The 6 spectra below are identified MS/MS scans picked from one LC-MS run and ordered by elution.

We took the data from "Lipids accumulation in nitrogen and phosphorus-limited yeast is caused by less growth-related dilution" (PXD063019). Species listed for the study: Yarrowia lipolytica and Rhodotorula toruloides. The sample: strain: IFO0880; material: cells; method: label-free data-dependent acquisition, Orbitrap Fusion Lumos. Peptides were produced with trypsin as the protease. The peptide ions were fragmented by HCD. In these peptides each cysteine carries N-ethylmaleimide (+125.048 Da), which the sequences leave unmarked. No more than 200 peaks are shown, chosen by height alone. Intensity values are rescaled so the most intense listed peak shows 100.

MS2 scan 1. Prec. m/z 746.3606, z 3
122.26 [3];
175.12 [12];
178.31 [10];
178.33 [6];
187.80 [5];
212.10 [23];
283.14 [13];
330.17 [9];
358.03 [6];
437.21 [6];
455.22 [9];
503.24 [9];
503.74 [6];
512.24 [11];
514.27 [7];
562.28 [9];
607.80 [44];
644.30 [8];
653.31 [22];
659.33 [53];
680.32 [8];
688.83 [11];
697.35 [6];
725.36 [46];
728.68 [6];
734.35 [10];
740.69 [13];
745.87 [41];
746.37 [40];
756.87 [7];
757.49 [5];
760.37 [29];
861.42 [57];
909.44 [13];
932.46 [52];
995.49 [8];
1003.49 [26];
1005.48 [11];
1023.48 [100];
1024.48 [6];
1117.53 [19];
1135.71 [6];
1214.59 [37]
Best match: EDRLPNPSNPNAATTPSYHR
Certainty: 0.99
Other contenders: none
Order taken from the database: E1-L4, P5-N6, P7-S8, S17-H19
Annotated peaks: 175.12: y1 | 562.28: y4 | 659.33: y5 | 330.17: y5++ | 760.37: y6 | 861.42: y7 | 932.46: y8 | 1003.49: y9 | 1117.53: y10 | 1214.59: y11 | 607.80: y11++ | 756.87: y14++ | 514.27: b4 | 725.36: b6 | 909.44: b8 | 455.22: b8++ | 1023.48: b9 | 512.24: b9++ | 653.31: b12++ | 688.83: b13++ | 1005.48: b9-H2O | 503.24: b9-H2O++ | 644.30: b12-H2O++ | 680.32: b13-NH3++ | 995.49: a9 | 740.69: parent-NH3+++ | 746.37: parent+++ | 212.10: int PN | 283.14: int PNA

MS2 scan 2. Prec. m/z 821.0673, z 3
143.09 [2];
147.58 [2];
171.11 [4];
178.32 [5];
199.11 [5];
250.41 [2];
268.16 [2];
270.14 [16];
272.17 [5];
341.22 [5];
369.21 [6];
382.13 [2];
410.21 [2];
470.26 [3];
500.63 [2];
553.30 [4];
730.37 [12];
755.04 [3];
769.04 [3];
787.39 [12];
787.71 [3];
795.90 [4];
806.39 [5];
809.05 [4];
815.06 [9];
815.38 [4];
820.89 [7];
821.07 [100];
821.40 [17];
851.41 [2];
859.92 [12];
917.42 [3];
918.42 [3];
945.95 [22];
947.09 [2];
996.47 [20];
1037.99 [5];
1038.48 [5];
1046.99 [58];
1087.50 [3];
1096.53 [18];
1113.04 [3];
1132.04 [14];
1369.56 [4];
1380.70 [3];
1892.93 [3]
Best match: TPAVTTGDQMPGSAYESRPSRPR
Certainty: 0.90
Other contenders: none
Order taken from the database: T1-P2, G7-D8, P11-R21, P22-R23
Annotated peaks: 272.17: y2 | 730.37: y13++ | 795.90: y14++ | 859.92: y15++ | 945.95: y17++ | 996.47: y18++ | 1046.99: y19++ | 1096.53: y20++ | 1132.04: y21++ | 199.11: b2 | 270.14: b3 | 369.21: b4 | 470.26: b5 | 787.39: y14-NH3++ | 851.41: y15-NH3++ | 1037.99: y19-H2O++ | 1038.48: y19-NH3++ | 171.11: a2 | 341.22: a4 | 815.06: parent-H2O+++ | 821.07: parent+++ | 268.16: int PAV | 821.40: parent+++ M+1

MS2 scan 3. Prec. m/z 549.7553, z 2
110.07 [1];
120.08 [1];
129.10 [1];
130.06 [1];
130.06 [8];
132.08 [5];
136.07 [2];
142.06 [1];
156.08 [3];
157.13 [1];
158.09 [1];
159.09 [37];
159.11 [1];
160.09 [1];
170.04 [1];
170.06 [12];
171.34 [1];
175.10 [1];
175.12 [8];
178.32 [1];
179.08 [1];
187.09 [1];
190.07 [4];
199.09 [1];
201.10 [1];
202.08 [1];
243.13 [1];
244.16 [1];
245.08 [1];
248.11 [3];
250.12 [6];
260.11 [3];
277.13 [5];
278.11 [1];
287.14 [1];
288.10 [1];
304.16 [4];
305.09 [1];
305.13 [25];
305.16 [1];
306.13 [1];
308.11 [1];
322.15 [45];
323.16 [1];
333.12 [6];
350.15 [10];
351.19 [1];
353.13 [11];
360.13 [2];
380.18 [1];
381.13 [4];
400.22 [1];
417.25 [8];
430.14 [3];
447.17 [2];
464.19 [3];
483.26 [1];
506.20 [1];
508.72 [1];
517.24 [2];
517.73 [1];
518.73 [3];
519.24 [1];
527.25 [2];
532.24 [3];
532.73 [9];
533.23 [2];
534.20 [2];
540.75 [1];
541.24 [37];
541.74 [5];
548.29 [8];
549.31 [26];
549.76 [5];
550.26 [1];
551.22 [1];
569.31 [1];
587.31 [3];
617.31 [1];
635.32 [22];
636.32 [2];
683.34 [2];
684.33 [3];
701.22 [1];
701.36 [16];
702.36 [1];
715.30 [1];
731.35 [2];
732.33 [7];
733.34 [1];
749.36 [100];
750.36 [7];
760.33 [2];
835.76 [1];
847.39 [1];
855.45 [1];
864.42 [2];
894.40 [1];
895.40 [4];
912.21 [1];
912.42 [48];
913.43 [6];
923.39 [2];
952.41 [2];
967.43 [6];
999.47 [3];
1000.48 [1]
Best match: WYNSMLER
Certainty: 0.99
Other contenders: none
Order taken from the database: S4-M5
Annotated peaks: 175.12: y1 | 304.16: y2 | 417.25: y3 | 635.32: y5 | 749.36: y6 | 912.42: y7 | 350.15: b2 | 464.19: b3 | 158.09: y1-NH3 | 287.14: y2-NH3 | 400.22: y3-NH3 | 617.31: y5-H2O | 731.35: y6-H2O | 732.33: y6-NH3 | 895.40: y7-NH3 | 447.17: b3-NH3 | 534.20: b4-NH3 | 322.15: a2 | 540.75: parent-H2O++ | 541.24: parent-NH3++ | 549.76: parent++ | 202.08: int NS | 243.13: int LE | 278.11: int YN | 333.12: int NSM | 136.07: imm Y | 159.09: imm W | 160.09: imm W M+1 | 305.16: y2 M+1 | 323.16: a2 M+1 | 541.74: parent-NH3++ M+1 | 550.26: parent++ M+1 | 636.32: y5 M+1 | 733.34: y6-NH3 M+1 | 750.36: y6 M+1 | 913.43: y7 M+1

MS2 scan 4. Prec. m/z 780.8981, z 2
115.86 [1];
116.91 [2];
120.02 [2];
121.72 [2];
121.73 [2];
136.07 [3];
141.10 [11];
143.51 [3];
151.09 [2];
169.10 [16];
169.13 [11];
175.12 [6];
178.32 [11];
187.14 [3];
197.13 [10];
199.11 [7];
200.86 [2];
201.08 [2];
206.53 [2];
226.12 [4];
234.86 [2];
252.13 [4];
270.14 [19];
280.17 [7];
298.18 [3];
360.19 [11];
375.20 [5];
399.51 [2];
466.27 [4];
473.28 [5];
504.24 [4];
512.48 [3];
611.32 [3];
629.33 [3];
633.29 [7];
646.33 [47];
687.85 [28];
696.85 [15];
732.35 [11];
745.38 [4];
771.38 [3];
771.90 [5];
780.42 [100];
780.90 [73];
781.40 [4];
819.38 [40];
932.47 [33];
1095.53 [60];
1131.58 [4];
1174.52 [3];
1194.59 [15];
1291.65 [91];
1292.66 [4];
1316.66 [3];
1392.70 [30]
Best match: APTPVYLSVEEAER
Certainty: 0.99
Other contenders: none
Order taken from the database: A12-E13
Annotated peaks: 175.12: y1 | 375.20: y3 | 504.24: y4 | 633.29: y5 | 732.35: y6 | 819.38: y7 | 932.47: y8 | 1095.53: y9 | 1194.59: y10 | 1291.65: y11 | 646.33: y11++ | 1392.70: y12 | 696.85: y12++ | 745.38: y13++ | 169.10: b2 | 270.14: b3 | 466.27: b5 | 629.33: b6 | 687.85: y12-H2O++ | 151.09: b2-H2O | 252.13: b3-H2O | 611.32: b6-H2O | 141.10: a2 | 780.90: parent++ | 169.13: int PV-CO | 197.13: int PV | 199.11: int PT | 201.08: int EA | 280.17: int TPV-H2O | 298.18: int TPV | 360.19: int PVY | 473.28: int PVYL | 136.07: imm Y | 781.40: parent++ M+1 | 1292.66: y11 M+1

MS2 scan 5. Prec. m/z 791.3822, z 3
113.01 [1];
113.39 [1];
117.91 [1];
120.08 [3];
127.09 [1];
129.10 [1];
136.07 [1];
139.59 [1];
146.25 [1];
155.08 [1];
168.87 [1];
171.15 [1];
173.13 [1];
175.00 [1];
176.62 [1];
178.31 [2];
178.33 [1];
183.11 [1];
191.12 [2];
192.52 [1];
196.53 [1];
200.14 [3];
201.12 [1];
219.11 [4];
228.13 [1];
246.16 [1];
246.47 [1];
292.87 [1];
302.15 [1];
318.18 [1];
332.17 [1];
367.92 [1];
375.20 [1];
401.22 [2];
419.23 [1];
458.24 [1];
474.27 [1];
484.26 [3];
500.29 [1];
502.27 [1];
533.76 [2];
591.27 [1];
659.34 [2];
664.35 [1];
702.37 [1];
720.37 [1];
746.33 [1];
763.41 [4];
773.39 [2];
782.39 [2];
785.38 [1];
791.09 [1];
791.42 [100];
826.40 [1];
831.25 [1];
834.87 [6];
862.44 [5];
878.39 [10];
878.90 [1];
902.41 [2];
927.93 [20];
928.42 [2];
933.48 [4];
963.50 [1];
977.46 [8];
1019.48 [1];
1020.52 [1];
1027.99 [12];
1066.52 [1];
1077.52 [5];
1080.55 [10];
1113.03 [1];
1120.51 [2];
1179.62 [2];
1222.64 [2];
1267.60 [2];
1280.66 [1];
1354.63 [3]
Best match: FAVTVVSPQFDDGRWEYEAR
Certainty: 0.99
Other contenders: none
Taxon: Rhodotorula toruloides
Order taken from the database: P8-D11, G13-Y17, A19-R20
Annotated peaks: 246.16: y2 | 375.20: y3 | 1066.52: y8 | 533.76: y8++ | 591.27: y9++ | 834.87: y13++ | 878.39: y14++ | 927.93: y15++ | 977.46: y16++ | 1027.99: y17++ | 1077.52: y18++ | 1113.03: y19++ | 219.11: b2 | 318.18: b3 | 419.23: b4 | 1019.48: y17-NH3++ | 401.22: b4-H2O | 500.29: b5-H2O | 191.12: a2 | 785.38: parent-H2O+++ | 173.13: int VT-CO | 183.11: int VT-H2O | 201.12: int VT | 120.08: imm F | 136.07: imm Y | 878.90: y14++ M+1 | 928.42: y15++ M+1

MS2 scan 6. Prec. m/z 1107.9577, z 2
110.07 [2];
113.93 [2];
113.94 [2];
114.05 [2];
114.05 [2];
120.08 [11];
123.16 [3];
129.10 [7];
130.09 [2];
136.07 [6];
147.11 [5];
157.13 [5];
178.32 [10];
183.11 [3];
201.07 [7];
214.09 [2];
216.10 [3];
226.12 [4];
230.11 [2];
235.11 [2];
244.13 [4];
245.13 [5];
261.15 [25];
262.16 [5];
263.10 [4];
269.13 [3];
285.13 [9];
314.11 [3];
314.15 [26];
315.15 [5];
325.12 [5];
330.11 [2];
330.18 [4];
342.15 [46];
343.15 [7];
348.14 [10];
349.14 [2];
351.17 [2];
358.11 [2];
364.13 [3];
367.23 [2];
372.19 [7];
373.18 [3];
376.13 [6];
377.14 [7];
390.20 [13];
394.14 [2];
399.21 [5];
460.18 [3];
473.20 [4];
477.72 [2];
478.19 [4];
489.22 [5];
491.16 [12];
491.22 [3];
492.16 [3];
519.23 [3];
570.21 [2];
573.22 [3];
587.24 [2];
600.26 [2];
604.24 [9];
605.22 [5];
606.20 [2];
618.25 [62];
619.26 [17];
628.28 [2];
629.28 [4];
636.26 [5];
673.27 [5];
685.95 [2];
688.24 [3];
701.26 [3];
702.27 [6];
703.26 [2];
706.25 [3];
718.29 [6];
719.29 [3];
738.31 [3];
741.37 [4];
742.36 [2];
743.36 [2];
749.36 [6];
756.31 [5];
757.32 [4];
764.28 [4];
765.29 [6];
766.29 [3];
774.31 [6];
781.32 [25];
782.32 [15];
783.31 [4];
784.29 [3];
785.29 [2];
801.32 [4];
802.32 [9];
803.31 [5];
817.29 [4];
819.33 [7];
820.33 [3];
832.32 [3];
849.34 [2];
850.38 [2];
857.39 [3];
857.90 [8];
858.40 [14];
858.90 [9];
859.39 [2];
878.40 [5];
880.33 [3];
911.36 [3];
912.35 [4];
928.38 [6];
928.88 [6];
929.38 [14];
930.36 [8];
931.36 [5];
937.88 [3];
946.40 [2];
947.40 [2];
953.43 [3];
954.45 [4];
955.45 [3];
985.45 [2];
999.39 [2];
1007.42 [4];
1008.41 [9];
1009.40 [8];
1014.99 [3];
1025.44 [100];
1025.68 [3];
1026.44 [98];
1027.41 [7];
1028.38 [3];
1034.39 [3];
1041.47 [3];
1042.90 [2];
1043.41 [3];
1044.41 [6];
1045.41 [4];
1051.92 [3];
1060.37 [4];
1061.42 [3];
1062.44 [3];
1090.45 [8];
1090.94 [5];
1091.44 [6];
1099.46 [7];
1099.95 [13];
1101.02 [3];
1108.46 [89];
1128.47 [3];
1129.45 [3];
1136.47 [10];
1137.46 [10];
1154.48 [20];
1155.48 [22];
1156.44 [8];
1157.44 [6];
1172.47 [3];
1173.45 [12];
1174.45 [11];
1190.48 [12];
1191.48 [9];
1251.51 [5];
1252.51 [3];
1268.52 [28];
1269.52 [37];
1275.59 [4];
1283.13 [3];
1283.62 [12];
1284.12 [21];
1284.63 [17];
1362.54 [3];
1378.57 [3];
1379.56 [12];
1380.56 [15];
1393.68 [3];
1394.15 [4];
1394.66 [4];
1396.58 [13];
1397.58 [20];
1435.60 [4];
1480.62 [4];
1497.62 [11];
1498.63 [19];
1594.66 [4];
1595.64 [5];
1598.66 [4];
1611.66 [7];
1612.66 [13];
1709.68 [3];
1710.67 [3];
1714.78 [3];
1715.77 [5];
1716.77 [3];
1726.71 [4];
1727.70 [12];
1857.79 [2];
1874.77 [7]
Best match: LCFDNTQNEPFYCENK
Certainty: 0.99
Other contenders: none
Order taken from the database: L1-C2
Annotated peaks: 147.11: y1 | 261.15: y2 | 390.20: y3 | 618.25: y4 | 781.32: y5 | 928.38: y6 | 1025.44: y7 | 1154.48: y8 | 1268.52: y9 | 1396.58: y10 | 1497.62: y11 | 1611.66: y12 | 1726.71: y13 | 342.15: b2 | 489.22: b3 | 604.24: b4 | 718.29: b5 | 819.33: b6 | 1190.48: b9 | 129.10: y1-H2O | 130.09: y1-NH3 | 244.13: y2-NH3 | 372.19: y3-H2O | 764.28: y5-NH3 | 911.36: y6-NH3 | 1007.42: y7-H2O | 1008.41: y7-NH3 | 1136.47: y8-H2O | 1378.57: y10-H2O | 1379.56: y10-NH3 | 1709.68: y13-NH3 | 1042.90: y15-NH3++ | 701.26: b5-NH3 | 801.32: b6-H2O | 929.38: b7-H2O | 930.36: b7-NH3 | 1044.41: b8-NH3 | 1172.47: b9-H2O | 1173.45: b9-NH3 | 1269.52: b10-H2O | 314.15: a2 | 216.10: int NT | 230.11: int TQ | 235.11: int FD-CO | 245.13: int PF | 263.10: int FD | 330.11: int CE-CO | 348.14: int CF-CO | 358.11: int CE | 376.13: int CF | 377.14: int FDN | 478.19: int FDNT | 491.16: int CFD | 765.29: int PFYCE | 120.08: imm F | 136.07: imm Y | 262.16: y2 M+1 | 315.15: a2 M+1 | 343.15: b2 M+1 | 349.14: int CF-CO M+1 | 492.16: int CFD M+1 | 619.26: y4 M+1 | 719.29: b5 M+1 | 766.29: int PFYCE M+1 | 782.32: y5 M+1 | 820.33: b6 M+1 | 931.36: b7-NH3 M+1 | 1026.44: y7 M+1 | 1043.41: y15-NH3++ M+1 | 1045.41: b8-NH3 M+1 | 1137.46: y8-H2O M+1 | 1155.48: y8 M+1 | 1174.45: b9-NH3 M+1 | 1191.48: b9 M+1 | 1380.56: y10-NH3 M+1 | 1397.58: y10 M+1 | 1498.63: y11 M+1 | 1710.67: y13-NH3 M+1